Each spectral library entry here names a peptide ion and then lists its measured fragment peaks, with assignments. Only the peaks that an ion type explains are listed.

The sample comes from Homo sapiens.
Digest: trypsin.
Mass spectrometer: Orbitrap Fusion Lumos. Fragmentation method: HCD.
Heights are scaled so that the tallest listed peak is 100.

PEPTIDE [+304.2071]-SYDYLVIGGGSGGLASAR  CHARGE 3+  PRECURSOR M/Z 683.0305
<peaks>
• 136.076:20.5 = imm. Y
• 171.113:2.9 = internal IG
• 175.119:7.1 = y1
• 185.165:5.8 = internal LV-CO
• 213.160:2.2 = internal LV
• 246.156:2.0 = y2
• 305.215:8.3 = whole tag
• 333.188:3.9 = y3
• 392.248:2.5 = b1
• 404.225:5.3 = y4
• 555.310:3.1 = b2
• 574.331:6.4 = y6
• 631.352:12.7 = y7
• 670.338:46.8 = b3
• 718.384:8.7 = y8
• 775.406:15.2 = y9
• 805.406:4.3 = a4
• 832.427:30.9 = y10
• 833.401:88.3 = b4
• 871.438:5.1 = y11-H2O
• 872.421:2.0 = y11-NH3
• 889.448:100.0 = y11
• 918.490:5.7 = a5
• 946.484:75.7 = b5
• 1002.532:39.6 = y12
• 1017.557:3.3 = a6
• 1045.553:31.1 = b6
• 1101.602:6.1 = y13
</peaks>
Estimated confidence: 0.99

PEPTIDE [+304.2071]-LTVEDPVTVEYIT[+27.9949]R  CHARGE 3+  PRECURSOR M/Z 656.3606
<peaks>
• 169.134:26.1 = internal PV-CO
• 173.128:13.9 = internal TV-CO
• 175.119:6.7 = y1
• 185.092:4.6 = internal DP-CO
• 197.128:8.5 = internal PV
• 201.123:9.2 = internal TV
• 213.087:2.6 = internal DP
• 227.066:8.0 = internal ED-H2O
• 229.118:4.6 = internal VE
• 245.077:6.2 = internal ED
• 280.165:12.6 = internal PVT-H2O
• 298.176:6.6 = internal PVT
• 304.162:2.8 = y2
• 305.214:3.9 = whole tag
• 330.166:4.0 = internal TVE
• 344.145:5.1 = internal VED
• 390.304:3.3 = a1
• 400.219:2.2 = y3-NH3
• 417.245:5.2 = y3
• 418.299:22.3 = b1
• 493.229:2.4 = internal TVEY
• 501.336:11.9 = b2-H2O
• 519.346:36.3 = b2
• 563.282:2.6 = y4-NH3
• 580.308:24.3 = y4
• 590.420:4.6 = a3
• 600.404:7.4 = b3-H2O
• 618.414:33.8 = b3
• 709.351:32.4 = y5
• 719.462:3.1 = a4
• 747.457:22.8 = b4
• 808.418:28.0 = y6
• 844.472:9.0 = b5-H2O
• 862.483:100.0 = b5
• 909.466:80.6 = y7
• 1008.534:13.0 = y8
• 1058.603:3.0 = b7
• 1105.586:18.7 = y9
• 1220.610:2.3 = y10
• 1221.614:2.8 = y10 13C
</peaks>
Estimated confidence: 0.90

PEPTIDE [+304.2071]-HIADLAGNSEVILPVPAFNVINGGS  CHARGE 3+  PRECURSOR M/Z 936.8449
<peaks>
• 120.081:7.0 = imm. F
• 169.097:10.9 = internal PA
• 169.133:8.6 = internal PV-CO
• 172.072:7.8 = internal GN
• 197.128:6.7 = internal PV
• 202.082:5.6 = y3-H2O
• 316.125:6.2 = y4-H2O
• 316.166:9.2 = internal PAF
• 334.135:6.7 = y4
• 365.218:5.5 = internal PVPA
• 371.215:24.0 = b4^2
• 427.757:22.9 = b5^2
• 430.209:26.5 = internal PAFN
• 442.274:10.5 = b1
• 463.275:17.1 = b6^2
• 491.786:21.0 = b7^2
• 529.276:40.3 = internal PAFNV
• 548.807:39.3 = b8^2
• 555.357:15.3 = b2
• 583.318:23.0 = b9-H2O^2
• 592.323:31.2 = b9^2
• 626.330:9.4 = internal PVPAFN
• 626.395:11.4 = b3
• 642.360:15.9 = internal PAFNVI
• 647.839:61.0 = b10-H2O^2
• 656.845:100.0 = b10^2
• 697.869:16.6 = b11-NH3^2
• 706.378:73.0 = b11^2
• 741.422:21.8 = b4
• 762.921:14.1 = b12^2
• 763.422:16.5 = b12^2 13C
• 854.505:23.0 = b5
• 925.541:26.7 = b6
• 958.463:7.6 = y10-NH3
• 975.487:19.2 = y10
• 982.560:12.5 = b7
• 1096.602:9.1 = b8
• 1171.608:8.3 = y12
• 1312.678:9.2 = b10
• 1313.678:11.7 = b10 13C
• 1411.747:11.6 = b11
• 1524.828:12.0 = b12
• 1637.912:10.8 = b13
• 1638.916:12.5 = b13 13C
</peaks>
Estimated confidence: 0.99

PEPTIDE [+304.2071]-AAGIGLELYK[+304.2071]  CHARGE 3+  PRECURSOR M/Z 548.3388
<peaks>
• 136.076:16.9 = imm. Y
• 143.118:9.8 = internal GI-CO
• 171.113:4.5 = internal GI
• 215.139:6.0 = internal LE-CO
• 243.134:9.2 = internal LE
• 300.155:4.8 = internal GLE
• 305.214:9.7 = whole tag
• 307.696:3.4 = y2^2
• 376.252:6.5 = b1
• 447.290:5.8 = b2
• 451.321:75.7 = y1
• 504.311:30.8 = b3
• 589.401:5.0 = a4
• 614.384:67.3 = y2
• 617.395:25.9 = b4
• 674.417:100.0 = b5
• 727.469:21.1 = y3
• 759.507:3.5 = a6
• 787.501:22.8 = b6
• 856.511:6.7 = y4
• 888.549:3.1 = a7
• 916.543:34.1 = b7
• 1029.630:3.7 = b8
</peaks>
Estimated confidence: 0.99

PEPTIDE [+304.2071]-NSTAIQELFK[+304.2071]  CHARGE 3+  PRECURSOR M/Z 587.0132
<peaks>
• 120.081:18.7 = imm. F
• 240.097:5.1 = internal QE-H2O
• 242.150:8.9 = internal IQ
• 258.108:17.8 = internal QE
• 305.214:9.5 = whole tag
• 371.192:6.0 = internal IQE
• 419.257:4.8 = b1
• 451.320:75.5 = y1
• 506.290:4.1 = b2
• 589.326:14.4 = b3-H2O
• 598.388:66.0 = y2
• 607.338:15.4 = b3
• 650.378:6.3 = a4
• 660.365:7.3 = b4-H2O
• 661.349:3.9 = b4-NH3
• 678.374:100.0 = b4
• 711.472:19.9 = y3
• 763.464:4.2 = a5
• 791.458:42.8 = b5
• 840.516:13.2 = y4
• 919.517:8.2 = b6
• 951.547:4.3 = y5-NH3
• 1048.560:13.7 = b7
</peaks>
Estimated confidence: 0.99

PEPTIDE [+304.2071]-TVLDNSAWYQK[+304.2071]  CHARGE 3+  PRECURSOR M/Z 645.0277
<peaks>
• 136.076:24.2 = imm. Y
• 159.092:100.0 = imm. W
• 184.072:4.6 = internal NS-H2O
• 202.082:2.6 = internal NS
• 229.118:3.3 = internal LD
• 230.077:4.1 = internal DN
• 230.129:2.4 = internal AW-CO
• 258.124:3.6 = internal AW
• 281.680:5.4 = y2-NH3^2
• 290.193:2.5 = y2^2
• 292.129:3.4 = internal YQ
• 305.214:9.0 = whole tag
• 322.155:12.6 = internal WY-CO
• 350.150:2.0 = internal WY
• 371.725:2.8 = y3^2
• 406.262:14.3 = b1
• 451.320:66.5 = y1
• 456.252:4.1 = y4-NH3^2
• 477.336:2.2 = a2
• 487.321:2.6 = b2-H2O
• 505.331:35.0 = b2
• 561.369:6.5 = y2-H2O
• 562.352:25.0 = y2-NH3
• 579.379:55.6 = y2
• 618.415:32.3 = b3
• 725.417:2.2 = y3-NH3
• 733.442:41.1 = b4
• 742.442:49.8 = y3
• 847.484:15.1 = b5
• 906.519:4.1 = a6
• 916.506:16.0 = b6-H2O
• 928.520:13.4 = y4
• 934.516:23.7 = b6
• 977.558:8.3 = a7
• 987.542:15.4 = b7-H2O
• 1005.553:53.2 = b7
• 1163.635:3.3 = a8
• 1191.631:3.8 = b8
</peaks>
Estimated confidence: 0.99